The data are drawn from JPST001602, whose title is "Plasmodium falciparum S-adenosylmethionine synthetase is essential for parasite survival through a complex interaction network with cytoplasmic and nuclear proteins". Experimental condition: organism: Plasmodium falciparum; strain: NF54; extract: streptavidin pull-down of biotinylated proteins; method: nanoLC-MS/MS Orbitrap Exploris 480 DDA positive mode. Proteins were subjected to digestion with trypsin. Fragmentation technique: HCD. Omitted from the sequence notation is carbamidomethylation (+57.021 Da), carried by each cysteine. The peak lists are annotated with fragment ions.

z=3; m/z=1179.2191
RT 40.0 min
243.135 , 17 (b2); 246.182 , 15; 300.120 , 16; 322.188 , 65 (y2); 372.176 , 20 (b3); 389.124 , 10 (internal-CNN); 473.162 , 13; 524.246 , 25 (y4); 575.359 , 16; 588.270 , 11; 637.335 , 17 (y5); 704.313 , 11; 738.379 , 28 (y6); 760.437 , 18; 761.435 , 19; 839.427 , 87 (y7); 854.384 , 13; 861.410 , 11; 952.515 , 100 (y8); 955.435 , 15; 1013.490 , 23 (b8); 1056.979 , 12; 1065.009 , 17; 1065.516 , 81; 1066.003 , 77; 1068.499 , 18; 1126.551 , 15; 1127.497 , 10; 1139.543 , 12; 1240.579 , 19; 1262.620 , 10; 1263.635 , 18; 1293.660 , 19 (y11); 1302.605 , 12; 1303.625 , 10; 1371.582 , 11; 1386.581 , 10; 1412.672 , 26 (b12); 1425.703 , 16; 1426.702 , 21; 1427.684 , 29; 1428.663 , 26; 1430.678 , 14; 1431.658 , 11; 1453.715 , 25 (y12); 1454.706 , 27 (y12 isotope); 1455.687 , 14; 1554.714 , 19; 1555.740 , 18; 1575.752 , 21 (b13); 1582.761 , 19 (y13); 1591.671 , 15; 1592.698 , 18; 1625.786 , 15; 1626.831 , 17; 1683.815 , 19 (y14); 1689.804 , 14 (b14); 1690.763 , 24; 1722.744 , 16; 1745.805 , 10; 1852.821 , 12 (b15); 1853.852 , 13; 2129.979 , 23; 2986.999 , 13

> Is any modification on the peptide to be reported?
None.

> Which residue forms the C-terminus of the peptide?
R = arginine.

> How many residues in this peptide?
Residues: 29.

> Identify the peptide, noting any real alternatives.
IEEIYVHEINGDYNYTECNNIITTLSDFR (99%)

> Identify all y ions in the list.
y2, y4, y5, y6, y7, y8, y11, y12, y13 and y14.